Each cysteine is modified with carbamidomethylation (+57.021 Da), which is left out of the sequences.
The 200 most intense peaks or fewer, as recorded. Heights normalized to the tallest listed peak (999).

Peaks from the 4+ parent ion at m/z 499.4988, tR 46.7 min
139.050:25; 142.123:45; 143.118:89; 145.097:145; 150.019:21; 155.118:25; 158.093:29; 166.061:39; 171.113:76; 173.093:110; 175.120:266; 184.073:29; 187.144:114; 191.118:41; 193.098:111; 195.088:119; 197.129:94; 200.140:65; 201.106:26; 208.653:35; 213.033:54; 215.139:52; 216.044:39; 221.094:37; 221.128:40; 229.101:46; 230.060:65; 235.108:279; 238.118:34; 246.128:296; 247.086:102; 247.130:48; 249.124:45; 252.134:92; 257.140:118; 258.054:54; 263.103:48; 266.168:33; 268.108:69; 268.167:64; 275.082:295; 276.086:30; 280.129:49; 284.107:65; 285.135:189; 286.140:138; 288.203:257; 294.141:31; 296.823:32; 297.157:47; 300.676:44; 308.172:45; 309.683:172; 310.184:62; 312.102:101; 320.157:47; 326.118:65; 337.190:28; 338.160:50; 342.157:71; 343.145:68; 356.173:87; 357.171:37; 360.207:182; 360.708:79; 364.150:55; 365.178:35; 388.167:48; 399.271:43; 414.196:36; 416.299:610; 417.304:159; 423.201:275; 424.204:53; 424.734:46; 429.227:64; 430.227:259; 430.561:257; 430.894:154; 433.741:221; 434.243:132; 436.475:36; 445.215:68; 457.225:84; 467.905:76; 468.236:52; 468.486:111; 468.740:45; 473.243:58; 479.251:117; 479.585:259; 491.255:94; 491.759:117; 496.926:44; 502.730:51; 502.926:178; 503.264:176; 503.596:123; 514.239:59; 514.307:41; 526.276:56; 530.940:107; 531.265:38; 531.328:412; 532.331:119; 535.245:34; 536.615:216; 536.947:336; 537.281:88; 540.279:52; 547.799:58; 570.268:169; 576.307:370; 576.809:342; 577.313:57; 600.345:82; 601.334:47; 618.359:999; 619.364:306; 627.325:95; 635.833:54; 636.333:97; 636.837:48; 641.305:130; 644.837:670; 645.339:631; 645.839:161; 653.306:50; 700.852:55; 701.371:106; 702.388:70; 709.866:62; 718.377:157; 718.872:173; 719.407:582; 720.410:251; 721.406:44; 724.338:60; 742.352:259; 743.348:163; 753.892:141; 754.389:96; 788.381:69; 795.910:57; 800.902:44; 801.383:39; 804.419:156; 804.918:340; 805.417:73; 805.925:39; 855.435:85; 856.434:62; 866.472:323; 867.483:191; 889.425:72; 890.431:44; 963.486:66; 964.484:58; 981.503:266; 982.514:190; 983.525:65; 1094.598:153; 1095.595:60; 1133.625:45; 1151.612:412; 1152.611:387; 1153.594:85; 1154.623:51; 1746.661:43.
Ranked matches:
  NCLTAFHGLDFTSDKLR | 0.99
Mass error: -1.0 ppm
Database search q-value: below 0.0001
Taxon: Gibberella zeae
Precursor neutral mass: 1993.966 Da
Residues the ladder does not order: N1-C2
Labelled peaks: y5 = 618.359, y11 2+ = 644.837, y11 2+ isotope = 645.339, y3 = 416.299, y6 = 719.407, y4 = 531.328, y10 = 1151.612, y10 isotope = 1152.611, y10 2+ = 576.307, y10 2+ isotope = 576.809, y14 3+ isotope = 536.947, y7 = 866.472, y5 isotope = 619.364, b2 = 275.082, internal-DF-CO = 235.108, internal-HGLD = 423.201, y1 = 175.120, y8 = 981.503, y11 3+ = 430.227, y11 3+ isotope = 430.561, y2 = 288.203, y6 isotope = 720.410, y7 2+ = 433.741, y14 3+ = 536.615, y7 isotope = 867.483, y8 isotope = 982.514, internal-FH = 285.135, y6 2+ = 360.207, y13 3+ = 502.926, y13 3+ isotope = 503.264, y12 2+ isotope = 718.872, y5 2+ = 309.683, y11 2+ 2nd isotope = 645.839, y3 isotope = 417.304, y12 2+ = 718.377, y14 2+ = 804.419, y11 3+ 2nd isotope = 430.894, internal-TA-CO = 145.097, y13 2+ = 753.892, internal-GLD = 286.140, y7 2+ isotope = 434.243, y13 3+ 2nd isotope = 503.596, internal-HG = 195.088, y4 isotope = 532.331, internal-FH-CO = 257.140, y12 3+ = 479.251, y8 2+ isotope = 491.759, internal-LT-CO = 187.144, internal-TA = 173.093, a2 = 247.086, y13 2+ isotope = 754.389, y8 2+ = 491.255, internal-LT-H2O = 197.129, internal-GL-CO = 143.118, y14 3+ 2nd isotope = 537.281, internal-AFH = 356.173, y5-H2O = 600.345, y6 2+ isotope = 360.708, internal-GL = 171.113, internal-FHG = 342.157, y8-H2O = 963.486, y8 2nd isotope = 983.525, y3-NH3 2+ = 200.140, y12-NH3 2+ = 709.866, y5 2+ isotope = 310.184, y8-H2O isotope = 964.484, y9 2+ = 547.799, y10 2+ 2nd isotope = 577.313, internal-DFT = 364.150, y11-H2O 2+ = 635.833, b2-NH3 = 258.054, internal-HGLD isotope = 424.204, internal-LT = 215.139, internal-DF = 263.103, b3 = 388.167, y5-NH3 = 601.334, y7-H2O 2+ = 424.734, internal-FT = 249.124, internal-HGL = 308.172, y5-H2O 2+ = 300.676, y3-NH3 = 399.271, internal-FT-CO = 221.128, y3 2+ = 208.653, y4 2+ = 266.168, b2 isotope = 276.086, y1-NH3 = 158.093

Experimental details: Organism of origin: Fusarium graminearum. Sample details: extract: stress granule-enriched fraction. Proteins were proteolysed with trypsin. Measured on Q Exactive.